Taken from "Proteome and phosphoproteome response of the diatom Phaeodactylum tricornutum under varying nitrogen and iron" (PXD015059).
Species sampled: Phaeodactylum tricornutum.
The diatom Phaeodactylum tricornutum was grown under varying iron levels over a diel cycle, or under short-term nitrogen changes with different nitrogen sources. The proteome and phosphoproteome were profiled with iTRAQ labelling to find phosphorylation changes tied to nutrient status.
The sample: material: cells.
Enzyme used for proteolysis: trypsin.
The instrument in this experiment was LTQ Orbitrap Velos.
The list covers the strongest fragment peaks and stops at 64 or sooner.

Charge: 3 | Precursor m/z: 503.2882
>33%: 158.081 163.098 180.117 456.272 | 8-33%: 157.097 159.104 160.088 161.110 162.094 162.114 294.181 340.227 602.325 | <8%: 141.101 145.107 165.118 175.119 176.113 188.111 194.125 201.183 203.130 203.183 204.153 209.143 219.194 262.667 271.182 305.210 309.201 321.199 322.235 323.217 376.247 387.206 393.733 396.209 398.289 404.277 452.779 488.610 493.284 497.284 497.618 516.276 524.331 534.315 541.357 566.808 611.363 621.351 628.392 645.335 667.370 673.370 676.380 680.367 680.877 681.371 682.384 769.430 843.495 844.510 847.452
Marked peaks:
| m/z | ion |
|---|---|
| 175.119 | y1 |
| 566.808 | y11^2 |
| 497.618 | prec-NH3^3 |
| 376.247 | b1 |
| 611.363 | y5-NH3 |
| 534.315 | b3 |
| 541.357 | y4 |
| 497.284 | prec-H2O^3 |
| 305.210 | whole tag |
| 621.351 | b4 |
| 524.331 | y4-NH3 |
| 667.370 | b11^2 |
| 769.430 | y7-NH3 |
| 271.182 | y4^2 |
| 393.733 | y7^2 |
| 628.392 | y5 |
| 262.667 | y4-NH3^2 |
Possible sequences:
  (itraq8)-ATGSTSASPLRR | probable, 90%
Mods: an iTRAQ 8-plex tag on the N-terminus; Mass error: +0.4 ppm; Intensity explained: 10%; Backbone bonds with an ion: 7 of 11; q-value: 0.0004; From protein: COP9 signalosome complex subunit 1 (PTTT1_LOCUS18607, A0A8J9TK59); Taxon: Phaeodactylum tricornutum; Neutral mass: 1506.843 Da; Order taken from the database: T2-G3, S6-A7, P9-R11